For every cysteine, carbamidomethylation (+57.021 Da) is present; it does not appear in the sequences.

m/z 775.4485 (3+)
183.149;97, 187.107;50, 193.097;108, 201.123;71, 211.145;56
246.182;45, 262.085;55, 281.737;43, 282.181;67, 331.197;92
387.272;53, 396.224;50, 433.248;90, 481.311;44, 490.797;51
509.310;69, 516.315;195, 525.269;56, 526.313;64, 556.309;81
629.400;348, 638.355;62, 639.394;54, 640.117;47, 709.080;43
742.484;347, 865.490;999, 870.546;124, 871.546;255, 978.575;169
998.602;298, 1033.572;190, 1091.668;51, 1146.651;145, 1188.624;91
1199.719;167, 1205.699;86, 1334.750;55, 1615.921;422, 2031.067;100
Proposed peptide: SLPLANLPLAENILPEIITHR
Confidence: very likely, 90%
Mods: none; Elemental formula: C106H178N28O30; Calculated monoisotopic mass: 2323.3264 Da; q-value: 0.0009; Protein match: COPII coat assembly protein SEC16 (SEC16, P48415); Organism: Saccharomyces cerevisiae; Neutral mass: 2323.324 Da; Specificity: one end was not made by the enzyme; Residues the ladder does not order: S1-L2, P3-L7, P8-A10, P15-E16, I18-R21
Identified fragments:
526.313  y_4
639.394  y_5
865.490  y_7
433.248  y_7^2
978.575  y_8
1091.668  y_9
1205.699  y_10
1334.750  y_11
1615.921  y_14
201.123  b_2
282.181  internal-PLA
396.224  internal-PLAN
509.310  internal-PLANL
525.269  internal-PLAEN
638.355  internal-PLAENI

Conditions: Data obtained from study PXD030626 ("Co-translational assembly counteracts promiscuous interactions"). This sample is of Saccharomyces cerevisiae origin. Recorded for this sample: material: affinity pull-down eluate. Proteins were digested with trypsin. Acquisition instrument: Orbitrap Fusion Lumos. Charge deconvolution was applied to those fragments whose charge was readable.